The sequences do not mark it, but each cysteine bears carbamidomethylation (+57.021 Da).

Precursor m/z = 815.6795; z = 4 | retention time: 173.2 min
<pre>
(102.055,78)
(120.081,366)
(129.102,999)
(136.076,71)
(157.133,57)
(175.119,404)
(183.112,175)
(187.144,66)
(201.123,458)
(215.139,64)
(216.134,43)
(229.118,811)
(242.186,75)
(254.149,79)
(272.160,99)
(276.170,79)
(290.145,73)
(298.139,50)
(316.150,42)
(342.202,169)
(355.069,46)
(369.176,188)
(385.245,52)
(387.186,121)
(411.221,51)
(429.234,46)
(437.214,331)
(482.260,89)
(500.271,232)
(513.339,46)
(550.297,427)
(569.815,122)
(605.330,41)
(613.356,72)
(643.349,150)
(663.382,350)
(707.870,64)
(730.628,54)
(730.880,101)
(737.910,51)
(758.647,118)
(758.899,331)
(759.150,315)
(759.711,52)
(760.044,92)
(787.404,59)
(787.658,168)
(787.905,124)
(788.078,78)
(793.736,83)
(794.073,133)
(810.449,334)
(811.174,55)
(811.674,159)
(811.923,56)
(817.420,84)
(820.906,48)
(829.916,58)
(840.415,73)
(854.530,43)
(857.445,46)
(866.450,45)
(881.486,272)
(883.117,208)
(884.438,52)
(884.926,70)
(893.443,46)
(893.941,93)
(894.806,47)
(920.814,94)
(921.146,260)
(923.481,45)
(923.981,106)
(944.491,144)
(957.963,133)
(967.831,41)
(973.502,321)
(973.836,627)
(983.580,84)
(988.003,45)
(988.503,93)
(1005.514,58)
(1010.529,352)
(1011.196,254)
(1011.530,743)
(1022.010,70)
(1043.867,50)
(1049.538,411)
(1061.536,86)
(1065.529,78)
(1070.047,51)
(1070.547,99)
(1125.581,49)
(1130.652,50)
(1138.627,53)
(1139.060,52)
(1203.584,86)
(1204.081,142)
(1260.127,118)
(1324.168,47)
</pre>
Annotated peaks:
y1 +R 175.119
y2 +D 290.145
y3 +F 437.214
y4 +L 550.297
y5 +L 663.382
y6 +F 810.449
y7 +A 881.486
y8 +E 1010.529
y9 +K 1138.627
y9²⁺ 569.815
y10²⁺ +F 643.349
y11²⁺ +E 707.870
y14²⁺ +QQD 893.443
y15²⁺ +E 957.963
y16²⁺ +K 1022.010
y17²⁺ +S 1065.529
y18²⁺ +F 1139.060
y18³⁺ 759.711
y19²⁺ +E 1203.584
y20²⁺ +I 1260.127
y20³⁺ 840.415
y21²⁺ +K 1324.168
y21³⁺ 883.117
y22³⁺ +I 920.814
y23³⁺ +A 944.491
y24³⁺ +S 973.502
y25³⁺ +L 1011.196
y25⁴⁺ 758.647
y26³⁺ +D 1049.538
y26⁴⁺ 787.404
b2 +ID 229.118
b3 +L 342.202
b4 +S 429.234
b5 +A 500.271
b6 +I 613.356
b8 +KI 854.530
b9 +E 983.580
b10 +F 1130.652
b13²⁺ +SKE 737.910
b16²⁺ +QQD 923.481
b17²⁺ +E 988.003
b18²⁺ +F 1061.536
b19²⁺ +K 1125.581
b20³⁺ +E 793.736
b21³⁺ +A 817.420
b22³⁺ +F 866.450
y13-NH3²⁺ 820.906
y14-H2O²⁺ 884.438
y14-NH3²⁺ 884.926
b4-H2O 411.221
b5-H2O 482.260
a2 201.123
precursor-H2O⁴⁺ 811.174
internal-SK 216.134
internal-IK 242.186
internal-LSA-H2O 254.149
internal-LSA 272.160
internal-FK 276.170
internal-DLS-H2O 298.139
internal-DLS 316.150
internal-LSAI 385.245
internal-DLSA 387.186
imm E 102.055
imm F 120.081
y25⁴⁺+i 758.899
y25⁴⁺+2i 759.150
y18³⁺+i 760.044
y26⁴⁺+i 787.658
y26⁴⁺+2i 787.905
b20³⁺+i 794.073
y14²⁺+i 893.941
y22³⁺+i 921.146
y24³⁺+i 973.836
b17²⁺+i 988.503
y25³⁺+i 1011.530
y19²⁺+i 1204.081
Leading candidate: IDLSAIKIEFSKEQQDEFKEAFLLFDR (0.99)
Mods: none
Calculated monoisotopic mass: 3258.6812 Da
Protein: Myosin light chain 1/3, skeletal muscle isoform (MYL1, P05976)
Protein's organism: Homo sapiens
Observed mass: 3258.689 Da
Order not fixed by the main ion series: Q14-D16

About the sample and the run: The sample material stems from Homo sapiens. Protease: trypsin. Peptides were fragmented with HCD.